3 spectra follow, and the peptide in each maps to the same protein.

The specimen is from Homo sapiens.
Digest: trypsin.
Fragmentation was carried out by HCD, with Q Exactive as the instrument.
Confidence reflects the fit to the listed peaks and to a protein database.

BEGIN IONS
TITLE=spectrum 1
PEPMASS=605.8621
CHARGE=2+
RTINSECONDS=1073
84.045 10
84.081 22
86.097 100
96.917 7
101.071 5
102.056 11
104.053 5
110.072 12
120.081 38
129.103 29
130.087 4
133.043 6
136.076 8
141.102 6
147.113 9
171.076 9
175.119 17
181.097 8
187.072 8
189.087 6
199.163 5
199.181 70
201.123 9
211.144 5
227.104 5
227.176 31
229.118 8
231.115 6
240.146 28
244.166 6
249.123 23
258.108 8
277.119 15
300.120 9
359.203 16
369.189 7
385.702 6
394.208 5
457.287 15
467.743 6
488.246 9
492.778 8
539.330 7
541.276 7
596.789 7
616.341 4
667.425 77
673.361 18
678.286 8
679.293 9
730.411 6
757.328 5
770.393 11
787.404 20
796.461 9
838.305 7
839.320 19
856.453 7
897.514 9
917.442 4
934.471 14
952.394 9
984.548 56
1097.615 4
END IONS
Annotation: y1 +K 147.113 | y4 +PGR 457.287 | y6 +PL 667.425 | y7 +E 796.461 | y8 +T 897.514 | y9 +S 984.548 | y9^2+ 492.778 | b2 +II 227.176 | y1-H2O 129.103 | y1-NH3 130.087 | a2 199.181 | int(ST-H2O) 171.076 | int(ST) 189.087 | int(IS) 201.123 | int(PL) 211.144 | int(EP) 227.104 | immonium E-H2O 84.045 | immonium K-NH3 84.081 | immonium L/I 86.097 | immonium E 102.056
Candidate peptides:
  IISTEPLPGRK (confidence 99%)
Probable second peptide in the scan: EFFNGKEPSR, charge 2, m/z 605.80; its peaks: y1 175.119 | b2 277.119 | y3 359.203 | y4 488.246 | y5 616.341 | y6 673.361 | y7 787.404 | y8 934.471

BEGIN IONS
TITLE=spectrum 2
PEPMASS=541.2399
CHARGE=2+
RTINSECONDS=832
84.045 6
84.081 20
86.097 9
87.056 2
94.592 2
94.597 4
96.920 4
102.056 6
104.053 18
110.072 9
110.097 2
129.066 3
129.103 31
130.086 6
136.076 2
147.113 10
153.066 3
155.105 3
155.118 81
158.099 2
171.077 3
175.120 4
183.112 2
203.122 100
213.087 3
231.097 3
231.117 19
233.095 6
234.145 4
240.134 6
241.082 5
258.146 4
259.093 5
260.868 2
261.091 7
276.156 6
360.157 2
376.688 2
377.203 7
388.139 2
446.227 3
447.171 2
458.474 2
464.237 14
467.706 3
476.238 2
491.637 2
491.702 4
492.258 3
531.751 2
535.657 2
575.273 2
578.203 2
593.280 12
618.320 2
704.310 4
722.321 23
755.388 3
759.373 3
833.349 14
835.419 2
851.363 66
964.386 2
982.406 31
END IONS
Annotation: y1 +K 147.113 | y2 +E 276.156 | y3 +T 377.203 | y4 +S 464.237 | y5 +E 593.280 | y6 +E 722.321 | y7 +E 851.363 | y8 +M 982.406 | y8^2+ 491.702 | b2 +VM 231.117 | b3 +E 360.157 | y1-H2O 129.103 | y1-NH3 130.086 | y2-H2O 258.146 | y4-H2O 446.227 | y5-H2O 575.273 | y6-H2O 704.310 | y7-H2O 833.349 | y8-H2O 964.386 | a2 203.122 | int(TE-H2O) 213.087 | int(TE) 231.097 | int(ME-CO) 233.095 | int(EE-H2O) 241.082 | int(EE) 259.093 | int(ME) 261.091 | int(EEST) 447.171 | immonium E-H2O 84.045 | immonium K-NH3 84.081 | immonium E 102.056 | immonium M 104.053
Candidate peptides:
  VMEEESTEK (confidence 99%)

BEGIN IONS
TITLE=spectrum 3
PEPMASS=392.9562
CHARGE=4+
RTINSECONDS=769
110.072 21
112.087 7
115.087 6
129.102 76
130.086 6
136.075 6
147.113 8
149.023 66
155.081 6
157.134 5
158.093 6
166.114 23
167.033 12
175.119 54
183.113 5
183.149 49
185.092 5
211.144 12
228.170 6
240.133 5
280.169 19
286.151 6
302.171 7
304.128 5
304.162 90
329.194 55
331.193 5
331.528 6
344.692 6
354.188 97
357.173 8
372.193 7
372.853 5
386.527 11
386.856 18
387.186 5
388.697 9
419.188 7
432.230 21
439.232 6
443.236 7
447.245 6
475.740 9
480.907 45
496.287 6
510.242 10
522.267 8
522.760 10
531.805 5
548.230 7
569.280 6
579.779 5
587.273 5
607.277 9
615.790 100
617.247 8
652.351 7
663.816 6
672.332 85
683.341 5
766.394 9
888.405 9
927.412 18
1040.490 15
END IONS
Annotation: y1 +R 175.119 | y2 +E 304.162 | y3 +D 419.188 | y4 +E 548.230 | y7 +PKD 888.405 | y8^2+ +R 522.760 | y9^2+ +E 587.273 | y10^2+ +G 615.790 | y11^2+ +L 672.332 | y12^3+ +P 480.907 | y1-NH3 158.093 | y2-H2O 286.151 | y10-NH3^2+ 607.277 | y11-NH3^2+ 663.816 | prec-NH3^4+ 388.697 | immonium R-NH3 112.087
Candidate peptides:
  KPLGERPKDEDER (confidence 99%)

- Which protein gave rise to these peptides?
  La-related protein 7 (LARP7, Q4G0J3).

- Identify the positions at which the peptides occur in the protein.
  VMEEESTEK (11-19), KPLGERPKDEDER (113-125), IISTEPLPGRK (459-469).

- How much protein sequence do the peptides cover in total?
  Coverage by residue: 33 of 582 (6%).